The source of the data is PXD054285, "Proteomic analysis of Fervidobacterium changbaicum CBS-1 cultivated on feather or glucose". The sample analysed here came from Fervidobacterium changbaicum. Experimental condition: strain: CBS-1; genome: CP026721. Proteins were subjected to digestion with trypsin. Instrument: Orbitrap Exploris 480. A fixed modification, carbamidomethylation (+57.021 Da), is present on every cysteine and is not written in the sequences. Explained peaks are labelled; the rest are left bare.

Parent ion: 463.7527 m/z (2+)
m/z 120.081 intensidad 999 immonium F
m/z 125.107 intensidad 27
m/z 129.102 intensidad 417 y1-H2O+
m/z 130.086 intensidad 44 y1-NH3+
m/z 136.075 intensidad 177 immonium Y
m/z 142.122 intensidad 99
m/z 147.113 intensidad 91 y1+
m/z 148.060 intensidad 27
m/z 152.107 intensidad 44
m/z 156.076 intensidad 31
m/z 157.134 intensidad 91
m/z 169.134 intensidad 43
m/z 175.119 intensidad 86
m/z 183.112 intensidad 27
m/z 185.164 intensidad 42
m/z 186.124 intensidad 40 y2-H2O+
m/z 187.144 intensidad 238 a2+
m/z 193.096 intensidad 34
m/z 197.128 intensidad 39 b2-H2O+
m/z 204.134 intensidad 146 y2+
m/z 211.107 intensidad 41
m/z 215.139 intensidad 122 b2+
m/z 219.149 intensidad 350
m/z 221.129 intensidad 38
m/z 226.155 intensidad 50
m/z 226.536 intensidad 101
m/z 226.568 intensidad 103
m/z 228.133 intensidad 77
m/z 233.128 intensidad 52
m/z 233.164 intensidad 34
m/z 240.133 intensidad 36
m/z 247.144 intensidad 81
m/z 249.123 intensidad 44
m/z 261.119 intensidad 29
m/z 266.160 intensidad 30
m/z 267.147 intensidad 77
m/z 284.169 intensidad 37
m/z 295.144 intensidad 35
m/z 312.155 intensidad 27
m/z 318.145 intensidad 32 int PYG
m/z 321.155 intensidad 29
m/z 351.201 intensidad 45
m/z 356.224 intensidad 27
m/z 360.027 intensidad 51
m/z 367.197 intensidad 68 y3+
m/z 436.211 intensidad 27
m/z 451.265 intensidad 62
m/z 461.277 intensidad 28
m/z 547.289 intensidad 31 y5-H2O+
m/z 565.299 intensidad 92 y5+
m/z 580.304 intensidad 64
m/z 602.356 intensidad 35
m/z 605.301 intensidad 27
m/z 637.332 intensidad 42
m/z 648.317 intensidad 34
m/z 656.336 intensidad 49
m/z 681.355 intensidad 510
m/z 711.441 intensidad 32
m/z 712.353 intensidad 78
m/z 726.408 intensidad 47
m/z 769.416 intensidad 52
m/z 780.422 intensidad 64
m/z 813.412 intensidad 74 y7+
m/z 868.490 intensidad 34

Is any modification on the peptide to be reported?
No modification to report.

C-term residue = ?
Lysine (K)

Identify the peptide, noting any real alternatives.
{"LTFTPYGK": "near certain, 99%"}

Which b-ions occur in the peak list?
b2.

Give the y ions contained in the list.
y1, y2, y3, y5 and y7.

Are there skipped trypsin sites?
Zero.

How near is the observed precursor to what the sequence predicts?
Taking 463.7527 as the calculated m/z, the error equals -0.1 ppm.